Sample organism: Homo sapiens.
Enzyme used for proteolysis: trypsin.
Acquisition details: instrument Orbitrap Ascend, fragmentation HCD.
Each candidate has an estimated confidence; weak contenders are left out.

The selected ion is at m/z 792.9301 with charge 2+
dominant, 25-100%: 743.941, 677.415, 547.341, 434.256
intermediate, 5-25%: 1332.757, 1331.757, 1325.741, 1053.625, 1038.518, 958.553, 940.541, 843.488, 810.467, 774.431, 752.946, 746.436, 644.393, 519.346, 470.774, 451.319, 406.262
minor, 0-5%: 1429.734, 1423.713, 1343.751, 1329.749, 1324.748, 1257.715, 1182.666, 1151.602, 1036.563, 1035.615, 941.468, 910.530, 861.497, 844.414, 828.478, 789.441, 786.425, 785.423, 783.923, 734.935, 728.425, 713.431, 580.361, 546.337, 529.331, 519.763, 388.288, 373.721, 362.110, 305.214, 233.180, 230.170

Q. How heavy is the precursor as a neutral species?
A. 1583.846 Da, which is the difference m/z − 1.00728 multiplied by 2.

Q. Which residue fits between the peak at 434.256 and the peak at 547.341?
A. With a residue mass of 113.084, leucine or isoleucine (L/I) matches the gap of 113.085.

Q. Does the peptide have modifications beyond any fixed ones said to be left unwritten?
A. Yes, modified as follows: a TMTpro tag on the N-terminus, phosphorylation on S5 and a TMTpro tag on K8.

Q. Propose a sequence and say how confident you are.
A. (tmtpro)-ELPPS(ph)PEK(tmtpro) - confident

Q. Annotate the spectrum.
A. p-H3PO4++ = 743.941 | b2 = 547.341 | b1 = 434.256 | y3 = 677.415 | y6-H3PO4 = 940.541 | y4-H3PO4 = 746.436 | b5-H3PO4 = 810.467 | y1 = 451.319 | y6 = 1038.518 | y5-H3PO4 = 843.488 | y7-H3PO4 = 1053.625 | b3 = 644.393 | y6-H3PO4++ = 470.774 | a2 = 519.346 | a1 = 406.262 | y6++ = 519.763 | whole tag = 305.214 | y4-H3PO4++ = 373.721 | b7-H3PO4 = 1036.563 | p-H2O++ = 783.923 | y4 = 844.414 | int(PPS(ph)) = 362.110 | y2 = 580.361 | y5 = 941.468 | b2-H2O = 529.331 | y7 = 1151.602

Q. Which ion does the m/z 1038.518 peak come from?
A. For m/z 1038.518, the assignment is y6: the last 6 residues (PPSPEK), charge 1+.

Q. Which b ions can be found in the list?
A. b1, b2 and b3.

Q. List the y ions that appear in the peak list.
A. y1, y2, y3, y4, y5, y6 and y7.

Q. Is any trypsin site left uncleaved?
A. Missed cleavages: none.